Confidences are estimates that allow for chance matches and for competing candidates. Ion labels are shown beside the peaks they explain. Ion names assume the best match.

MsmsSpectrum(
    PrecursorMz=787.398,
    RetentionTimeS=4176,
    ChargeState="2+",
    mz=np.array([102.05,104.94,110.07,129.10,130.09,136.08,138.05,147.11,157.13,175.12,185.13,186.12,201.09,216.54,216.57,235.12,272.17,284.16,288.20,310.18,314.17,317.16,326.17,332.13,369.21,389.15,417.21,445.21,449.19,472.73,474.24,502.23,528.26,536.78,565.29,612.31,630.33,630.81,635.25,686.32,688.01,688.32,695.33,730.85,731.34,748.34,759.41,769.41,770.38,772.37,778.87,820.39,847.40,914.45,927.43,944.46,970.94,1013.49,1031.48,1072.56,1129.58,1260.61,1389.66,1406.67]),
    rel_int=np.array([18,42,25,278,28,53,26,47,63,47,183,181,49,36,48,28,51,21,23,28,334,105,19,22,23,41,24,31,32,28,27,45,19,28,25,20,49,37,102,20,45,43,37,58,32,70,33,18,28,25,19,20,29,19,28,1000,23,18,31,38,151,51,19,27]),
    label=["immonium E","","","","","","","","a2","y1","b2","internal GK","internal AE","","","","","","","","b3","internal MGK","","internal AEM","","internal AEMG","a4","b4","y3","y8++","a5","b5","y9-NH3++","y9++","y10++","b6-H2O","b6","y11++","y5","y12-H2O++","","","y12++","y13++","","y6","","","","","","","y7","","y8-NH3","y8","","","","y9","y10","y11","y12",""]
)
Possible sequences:
1) IAEMGKPVLGENC(+57.02)R	99%
Elemental formula: C65H112N20O21S2
Monoisotopic mass: 1572.7752 Da
Matched intensity: 72%
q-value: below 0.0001
Source protein: Sodium/calcium exchanger 2 (SLC8A2, Q9UPR5)
Protein positions: 645-658
Organism: Homo sapiens
Neutral mass: 1572.781 Da

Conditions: Sampled organism(s): Homo sapiens. Sample details: material: brain tissue; clinical group: idiopathic Parkinson's disease. The peptides come from proteins digested with trypsin. Note that the data were acquired on Q Exactive HF with HCD fragmentation.